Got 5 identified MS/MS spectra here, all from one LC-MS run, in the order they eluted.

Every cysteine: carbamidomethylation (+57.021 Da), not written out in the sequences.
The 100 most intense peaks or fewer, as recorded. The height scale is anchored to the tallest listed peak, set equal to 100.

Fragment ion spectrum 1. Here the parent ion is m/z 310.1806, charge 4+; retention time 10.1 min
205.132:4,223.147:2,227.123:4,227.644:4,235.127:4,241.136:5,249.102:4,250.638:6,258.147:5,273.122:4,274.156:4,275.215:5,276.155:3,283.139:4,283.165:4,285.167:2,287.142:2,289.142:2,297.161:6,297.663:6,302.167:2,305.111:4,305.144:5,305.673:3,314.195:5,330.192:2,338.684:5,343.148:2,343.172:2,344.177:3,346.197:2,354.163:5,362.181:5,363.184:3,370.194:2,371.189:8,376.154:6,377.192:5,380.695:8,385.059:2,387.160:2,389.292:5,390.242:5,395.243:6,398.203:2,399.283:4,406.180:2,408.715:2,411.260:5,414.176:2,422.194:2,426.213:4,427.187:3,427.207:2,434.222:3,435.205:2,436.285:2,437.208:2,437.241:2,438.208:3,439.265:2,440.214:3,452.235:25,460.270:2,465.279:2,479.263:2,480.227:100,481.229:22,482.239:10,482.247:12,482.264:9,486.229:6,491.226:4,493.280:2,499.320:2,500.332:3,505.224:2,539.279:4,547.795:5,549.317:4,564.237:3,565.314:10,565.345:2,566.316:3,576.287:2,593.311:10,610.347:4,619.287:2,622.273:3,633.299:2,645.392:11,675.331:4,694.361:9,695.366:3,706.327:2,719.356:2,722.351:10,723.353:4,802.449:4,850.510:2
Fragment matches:
645.392	y5
343.172	b3 +GRE
480.227	b4 +H
593.311	b5 +I
297.161	b5^2+
722.351	b6 +E
482.247	b8^2+ +QL
499.320	y4-NH3
314.195	y5-H2O^2+
439.265	y7-H2O^2+
576.287	b5-NH3
452.235	a4
565.314	a5
694.361	a6
305.673	p-H2O^4+
371.189	int. IEQ
481.229	b4 iso1
566.316	a5 iso1
695.366	a6 iso1
723.353	b6 iso1
ID: GREHIEQLKK
Reliability: probable
PTMs: none | Monoisotopic mass: 1236.6939 Da | Precursor error: -0.5 ppm | Matched intensity: 47% | Order not fixed by the main ion series: G1-E3, Q7-L8

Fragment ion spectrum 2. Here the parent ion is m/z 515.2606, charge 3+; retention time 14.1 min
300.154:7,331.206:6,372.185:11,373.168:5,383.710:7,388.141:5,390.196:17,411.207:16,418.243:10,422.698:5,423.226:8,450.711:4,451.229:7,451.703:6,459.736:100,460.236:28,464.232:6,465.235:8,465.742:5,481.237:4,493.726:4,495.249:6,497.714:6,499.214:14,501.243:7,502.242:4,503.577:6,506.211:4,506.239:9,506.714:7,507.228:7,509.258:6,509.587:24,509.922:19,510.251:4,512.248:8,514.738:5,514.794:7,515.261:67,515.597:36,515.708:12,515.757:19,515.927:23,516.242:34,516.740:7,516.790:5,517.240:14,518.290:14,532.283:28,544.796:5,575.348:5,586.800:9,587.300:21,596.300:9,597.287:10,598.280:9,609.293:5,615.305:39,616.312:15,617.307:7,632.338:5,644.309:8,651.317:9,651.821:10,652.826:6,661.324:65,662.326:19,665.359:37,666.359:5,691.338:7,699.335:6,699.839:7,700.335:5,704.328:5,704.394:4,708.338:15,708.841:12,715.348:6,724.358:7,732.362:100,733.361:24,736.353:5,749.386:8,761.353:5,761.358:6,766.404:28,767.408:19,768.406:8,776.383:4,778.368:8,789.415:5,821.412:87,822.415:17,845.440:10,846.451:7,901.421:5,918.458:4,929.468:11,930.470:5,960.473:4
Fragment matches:
390.196	y3 +QDK
518.290	y4 +K
665.359	y5 +F
766.404	y6 +T
383.710	y6^2+
929.468	y7 +Y
465.235	y7^2+
651.317	y11^2+
708.338	y12^2+ +N
615.305	b6
778.368	b7 +Y
699.335	b12^2+
372.185	y3-H2O
373.168	y3-NH3
499.214	b5-NH3
598.280	b6-NH3
509.258	p-H2O^3+
509.587	p-NH3^3+
515.261	p^3+
388.141	int. NDTG
509.922	p-NH3^3+ iso1
515.597	p^3+ iso1
515.927	p^3+ iso2
616.312	b6 iso1
651.821	y11^2+ iso1
666.359	y5 iso1
699.839	b12^2+ iso1
700.335	b12^2+ iso2
708.841	y12^2+ iso1
767.408	y6 iso1
768.406	y6 iso2
930.470	y7 iso1
ID: KNDTGVYTFKQDK
Reliability: secure
PTMs: none | Monoisotopic mass: 1542.7678 Da | Precursor error: -5.1 ppm | Matched intensity: 36% | Order not fixed by the main ion series: D3-V6, Q11-D12

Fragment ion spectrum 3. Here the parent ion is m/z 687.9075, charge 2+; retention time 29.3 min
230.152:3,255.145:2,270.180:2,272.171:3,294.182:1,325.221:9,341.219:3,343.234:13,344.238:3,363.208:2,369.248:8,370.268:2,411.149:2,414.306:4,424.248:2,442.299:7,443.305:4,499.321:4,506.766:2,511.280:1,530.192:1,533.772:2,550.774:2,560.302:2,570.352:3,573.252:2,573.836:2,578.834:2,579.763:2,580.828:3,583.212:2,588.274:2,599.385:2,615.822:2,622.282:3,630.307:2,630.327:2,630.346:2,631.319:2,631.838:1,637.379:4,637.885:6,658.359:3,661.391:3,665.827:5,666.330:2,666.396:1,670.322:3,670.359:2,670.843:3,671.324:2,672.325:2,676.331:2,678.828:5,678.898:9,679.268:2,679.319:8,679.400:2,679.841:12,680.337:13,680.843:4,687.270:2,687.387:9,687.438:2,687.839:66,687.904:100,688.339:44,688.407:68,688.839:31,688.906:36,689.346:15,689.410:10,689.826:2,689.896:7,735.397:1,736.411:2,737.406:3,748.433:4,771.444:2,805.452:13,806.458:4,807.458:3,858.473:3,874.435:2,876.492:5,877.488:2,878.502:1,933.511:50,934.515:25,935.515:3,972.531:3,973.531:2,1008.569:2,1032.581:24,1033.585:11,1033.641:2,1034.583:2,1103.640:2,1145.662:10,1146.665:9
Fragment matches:
272.171	y2 +PR
661.391	y5 +YLL
748.433	y6 +S
805.452	y7 +G
876.492	y8 +A
933.511	y9 +G
1032.581	y10 +V
1145.662	y11 +L
637.379	y12^2+ +K
230.152	b2 +TK
343.234	b3 +L
442.299	b4 +V
499.321	b5 +G
570.352	b6 +A
1103.640	b11
255.145	y2-NH3
858.473	y8-H2O
325.221	b3-H2O
972.531	b10-H2O
414.306	a4
678.898	p-H2O^2+
687.904	p^2+
270.180	int. LVG
341.219	int. LVGA
344.238	b3 iso1
443.305	b4 iso1
679.400	p-H2O^2+ iso1
688.407	p^2+ iso1
688.906	p^2+ iso2
689.410	p^2+ iso3
806.458	y7 iso1
807.458	y7 iso2
877.488	y8 iso1
934.515	y9 iso1
935.515	y9 iso2
973.531	b10-H2O iso1
1033.585	y10 iso1
1034.583	y10 iso2
1146.665	y11 iso1
ID: TKLVGAGSYLLPR
Reliability: secure
PTMs: none | Monoisotopic mass: 1373.8031 Da | Precursor error: -1.9 ppm | Matched intensity: 59% | Order not fixed by the main ion series: Y9-L11, P12-R13

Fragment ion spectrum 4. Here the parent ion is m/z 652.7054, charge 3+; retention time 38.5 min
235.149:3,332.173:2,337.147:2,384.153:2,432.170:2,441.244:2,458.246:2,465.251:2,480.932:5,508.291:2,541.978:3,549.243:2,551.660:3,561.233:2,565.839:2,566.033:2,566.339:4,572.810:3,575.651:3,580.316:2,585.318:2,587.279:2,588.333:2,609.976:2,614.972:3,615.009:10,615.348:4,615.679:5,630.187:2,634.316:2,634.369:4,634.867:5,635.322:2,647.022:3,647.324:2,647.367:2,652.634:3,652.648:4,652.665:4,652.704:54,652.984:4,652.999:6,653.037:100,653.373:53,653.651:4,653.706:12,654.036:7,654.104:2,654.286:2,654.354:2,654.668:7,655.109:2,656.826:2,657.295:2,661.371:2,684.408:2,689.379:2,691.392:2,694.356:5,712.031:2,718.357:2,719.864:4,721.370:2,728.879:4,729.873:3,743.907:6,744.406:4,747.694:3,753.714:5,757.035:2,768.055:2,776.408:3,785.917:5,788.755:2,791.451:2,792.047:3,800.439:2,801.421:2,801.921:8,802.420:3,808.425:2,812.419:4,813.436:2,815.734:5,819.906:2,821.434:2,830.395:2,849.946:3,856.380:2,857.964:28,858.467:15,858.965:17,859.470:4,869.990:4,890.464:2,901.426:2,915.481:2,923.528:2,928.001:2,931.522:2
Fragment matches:
689.379	y7
743.907	y13^2+
801.421	y14^2+ +D
857.964	y15^2+ +I
615.009	y16^3+ +K
565.839	b9^2+
634.369	b10^2+ +H
869.990	b15^2+
808.425	y8-H2O
661.371	y12-H2O^2+
647.022	p-NH3^3+
652.704	p^3+
615.348	y16^3+ iso1
615.679	y16^3+ iso2
634.867	b10^2+ iso1
653.037	p^3+ iso1
653.373	p^3+ iso2
653.706	p^3+ iso3
744.406	y13^2+ iso1
858.467	y15^2+ iso1
858.965	y15^2+ iso2
859.470	y15^2+ iso3
ID: IKIDFRPFIHVEGVSAK
Reliability: probable
PTMs: none | Monoisotopic mass: 1955.0993 Da | Precursor error: -2.5 ppm | Matched intensity: 60% | Order not fixed by the main ion series: F5-I9, V11-S15, A16-K17

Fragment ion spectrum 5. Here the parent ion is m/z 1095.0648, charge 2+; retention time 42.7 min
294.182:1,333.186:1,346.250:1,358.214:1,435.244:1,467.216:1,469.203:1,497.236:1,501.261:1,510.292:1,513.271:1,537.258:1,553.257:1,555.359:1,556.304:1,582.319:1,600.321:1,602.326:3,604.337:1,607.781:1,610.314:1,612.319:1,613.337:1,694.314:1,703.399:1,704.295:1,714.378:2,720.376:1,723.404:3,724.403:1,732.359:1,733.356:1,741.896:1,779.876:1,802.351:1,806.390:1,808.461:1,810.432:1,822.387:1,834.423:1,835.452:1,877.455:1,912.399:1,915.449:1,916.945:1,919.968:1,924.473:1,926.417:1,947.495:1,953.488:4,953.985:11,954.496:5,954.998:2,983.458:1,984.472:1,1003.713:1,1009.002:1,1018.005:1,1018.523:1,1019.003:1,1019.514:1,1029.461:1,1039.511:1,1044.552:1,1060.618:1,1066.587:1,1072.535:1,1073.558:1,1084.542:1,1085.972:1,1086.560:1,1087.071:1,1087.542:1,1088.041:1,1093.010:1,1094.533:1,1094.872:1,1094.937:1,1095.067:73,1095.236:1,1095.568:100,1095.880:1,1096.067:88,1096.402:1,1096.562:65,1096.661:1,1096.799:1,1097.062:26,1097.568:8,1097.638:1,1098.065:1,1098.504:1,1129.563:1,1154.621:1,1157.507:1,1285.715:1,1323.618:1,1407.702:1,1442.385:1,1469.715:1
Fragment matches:
602.326	y6
733.356	y7 +M
834.423	y8 +T
947.495	y9 +I
916.945	y17^2+
600.321	b5
915.449	b8 +TDV
1129.563	b10 +DV
720.376	b13-NH3^2+
1086.560	p-NH3^2+
1095.067	p^2+
1087.071	p-NH3^2+ iso1
1095.568	p^2+ iso1
1096.067	p^2+ iso2
1096.562	p^2+ iso3
ID: IKDGWTDVDVIITMPAVMGK
Reliability: probable
PTMs: none | Monoisotopic mass: 2188.1272 Da | Precursor error: -5.5 ppm | Matched intensity: 75% | Order not fixed by the main ion series: I1-D3, G4-W5, T6-V8, D9-V10, P15-K20

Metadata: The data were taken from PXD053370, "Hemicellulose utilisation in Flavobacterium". Sample species: Flavobacterium sp. F52. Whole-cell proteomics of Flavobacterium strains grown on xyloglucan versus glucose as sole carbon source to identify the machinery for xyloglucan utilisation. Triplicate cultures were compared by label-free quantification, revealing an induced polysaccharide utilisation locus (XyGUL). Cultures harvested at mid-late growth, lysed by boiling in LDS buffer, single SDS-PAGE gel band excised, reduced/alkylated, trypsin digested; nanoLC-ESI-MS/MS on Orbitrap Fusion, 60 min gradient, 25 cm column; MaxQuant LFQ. Sample conditions: material: whole cells; medium: minimal A medium with glucose. The digestion used trypsin. Spectra were acquired on Orbitrap Fusion.